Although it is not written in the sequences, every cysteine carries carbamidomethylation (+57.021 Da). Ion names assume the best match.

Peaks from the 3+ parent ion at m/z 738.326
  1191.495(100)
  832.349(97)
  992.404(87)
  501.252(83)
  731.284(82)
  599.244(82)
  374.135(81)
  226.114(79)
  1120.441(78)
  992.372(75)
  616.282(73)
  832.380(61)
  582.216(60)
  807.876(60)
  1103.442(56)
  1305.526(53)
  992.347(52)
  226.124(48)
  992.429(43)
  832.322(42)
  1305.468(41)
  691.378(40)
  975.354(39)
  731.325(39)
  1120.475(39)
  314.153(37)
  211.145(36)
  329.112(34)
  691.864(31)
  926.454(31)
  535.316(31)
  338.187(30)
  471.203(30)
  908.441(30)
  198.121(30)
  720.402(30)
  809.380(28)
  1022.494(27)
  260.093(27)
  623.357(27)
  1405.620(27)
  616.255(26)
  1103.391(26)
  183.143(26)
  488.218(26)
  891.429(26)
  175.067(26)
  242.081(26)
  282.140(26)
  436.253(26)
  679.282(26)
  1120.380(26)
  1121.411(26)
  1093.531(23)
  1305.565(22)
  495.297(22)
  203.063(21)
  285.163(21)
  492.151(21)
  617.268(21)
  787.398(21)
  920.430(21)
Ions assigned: 1191.495: y9 | 832.349: y6 | 501.252: y3 | 599.244: b6 | 374.135: b4 | 1120.441: y8 | 992.372: y7 | 616.282: y4 | 582.216: b6-17 | 807.876: y13^2+ | 1305.526: y10 | 975.354: y7-17 | 211.145: internal-PL | 338.187: y2 | 908.441: b9 | 809.380: b8 | 1022.494: b10 | 623.357: internal-PLVNAQ | 1103.391: y8-17 | 891.429: b9-17 | 242.081: b3-18 | 1093.531: b11 | 495.297: internal-PLVNA | 203.063: b2 | 920.430: y15^2+
Best hit: DSGNPQPLVNAQCTDDYYR
Assignment confidence: 0.99
PTMs: only the fixed ones | Molecular formula: C92H137N27O35S | Monoisotopic mass: 2211.9491 Da | Bond coverage: 12 of 18 | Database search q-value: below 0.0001 | From protein: Transient receptor potential cation channel subfamily V member 2 (TRPV2, Q9Y5S1) | Protein's organism: Homo sapiens

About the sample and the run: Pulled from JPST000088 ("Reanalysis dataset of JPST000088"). Sample species: Homo sapiens. Digestion: trypsin. The instrument used was TripleTOF 5600.